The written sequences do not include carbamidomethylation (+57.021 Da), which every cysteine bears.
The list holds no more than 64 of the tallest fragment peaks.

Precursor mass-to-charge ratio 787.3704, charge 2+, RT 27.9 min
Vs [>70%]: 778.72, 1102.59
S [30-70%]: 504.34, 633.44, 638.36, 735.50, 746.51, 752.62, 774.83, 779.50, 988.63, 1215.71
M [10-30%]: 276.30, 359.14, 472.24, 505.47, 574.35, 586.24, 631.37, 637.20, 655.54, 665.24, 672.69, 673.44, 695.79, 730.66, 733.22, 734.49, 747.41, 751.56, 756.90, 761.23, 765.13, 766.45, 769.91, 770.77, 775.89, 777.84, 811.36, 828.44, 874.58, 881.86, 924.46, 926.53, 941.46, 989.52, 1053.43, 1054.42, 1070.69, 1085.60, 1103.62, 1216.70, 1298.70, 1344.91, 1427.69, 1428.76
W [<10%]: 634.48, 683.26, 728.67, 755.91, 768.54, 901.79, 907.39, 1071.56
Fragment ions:
m/z 778.72: prec-H2O 2+
m/z 1102.59: y9
m/z 504.34: y4
m/z 746.51: y6
m/z 988.63: y8
m/z 633.44: y5
m/z 1215.71: y10
m/z 1103.62: y9 iso1
m/z 1427.69: b12
m/z 1053.43: b9-NH3
m/z 1216.70: y10 iso1
m/z 359.14: b3
m/z 1070.69: b9
m/z 924.46: b8-NH3
m/z 989.52: y8 iso1
m/z 874.58: y7
m/z 811.36: b7-NH3
m/z 1428.76: b12 iso1
m/z 941.46: b8
m/z 472.24: b4
m/z 730.66: y12 2+
m/z 747.41: y6 iso1
m/z 1298.70: b11
m/z 828.44: b7
m/z 1054.42: b9-NH3 iso1
m/z 586.24: b5
m/z 276.30: y2
m/z 1085.60: y9-NH3
m/z 505.47: y4 iso1
m/z 1071.56: b9 iso1
m/z 634.48: y5 iso1
m/z 683.26: b6-NH3
Proposed sequence: NDELNNQLEDLEK
How sure: high
Modifications: none | Precursor error: -0.3 ppm | Matched intensity: 56% | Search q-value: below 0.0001 | Residues whose order the peaks leave open: D2-E3, D10-L11

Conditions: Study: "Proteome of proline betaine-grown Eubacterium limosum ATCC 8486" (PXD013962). Taxonomy: Eubacterium limosum. Experimental condition: strain: ATCC 8486; material: cells; medium: defined medium with 50 mM proline betaine; treatment: growth substrate proline betaine. The proteins were cleaved with trypsin. Measurements were performed with Orbitrap Fusion as the instrument. Fragment tolerance: 0.5 m/z.